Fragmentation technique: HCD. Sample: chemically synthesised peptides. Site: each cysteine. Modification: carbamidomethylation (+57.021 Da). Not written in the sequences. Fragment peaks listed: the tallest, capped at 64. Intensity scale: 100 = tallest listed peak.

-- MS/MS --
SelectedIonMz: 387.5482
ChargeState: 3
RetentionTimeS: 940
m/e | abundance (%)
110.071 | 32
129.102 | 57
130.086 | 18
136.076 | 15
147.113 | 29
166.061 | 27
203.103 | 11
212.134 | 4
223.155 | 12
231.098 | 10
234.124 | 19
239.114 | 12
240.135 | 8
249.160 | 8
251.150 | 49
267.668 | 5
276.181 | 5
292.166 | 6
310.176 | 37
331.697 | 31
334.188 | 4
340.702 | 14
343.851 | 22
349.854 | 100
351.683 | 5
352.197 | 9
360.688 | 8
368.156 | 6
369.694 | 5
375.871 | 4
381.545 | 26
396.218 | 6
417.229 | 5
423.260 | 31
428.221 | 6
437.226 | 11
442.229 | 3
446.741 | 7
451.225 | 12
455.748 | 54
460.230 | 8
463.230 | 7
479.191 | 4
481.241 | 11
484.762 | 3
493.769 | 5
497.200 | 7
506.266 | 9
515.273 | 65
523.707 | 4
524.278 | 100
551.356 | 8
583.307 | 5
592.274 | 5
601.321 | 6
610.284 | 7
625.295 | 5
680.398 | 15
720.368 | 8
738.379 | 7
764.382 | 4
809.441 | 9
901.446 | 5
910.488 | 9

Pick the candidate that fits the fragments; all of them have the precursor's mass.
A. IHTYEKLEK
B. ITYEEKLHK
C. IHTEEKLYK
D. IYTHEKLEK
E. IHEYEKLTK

IHTEEKLYK (C). Totals of matched b and y ions: 7 for A, 3 for B, 18 for C, 2 for D and 5 for E.

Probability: 0.99
Ion assignments: y1 (147.113); y2 (310.176); y3 (423.260); y3++ (212.134); y4 (551.356); y4++ (276.181); y5 (680.398); y5++ (340.702); y6 (809.441); y7 (910.488); y7++ (455.748); y8++ (524.278); y8+++ (349.854); b2 (251.150); b3 (352.197); b4 (481.241); b5 (610.284); b6 (738.379); b6++ (369.694); y1-H2O (129.102); y1-NH3 (130.086); y2-H2O (292.166); y4-NH3++ (267.668); y5-H2O++ (331.697); y6-H2O++ (396.218); y7-H2O++ (446.741); y8-H2O++ (515.273); b3-H2O (334.188); b4-H2O (463.230); b5-H2O (592.274); b6-H2O (720.368); b6-H2O++ (360.688); b7-H2O++ (417.229); a2 (223.155); p-H2O+++ (381.545); internal TE-CO (203.103); internal TE (231.098); internal HT (239.114); internal HTE (368.156); internal HTEE (497.200); imm H (110.071); imm Y (136.076)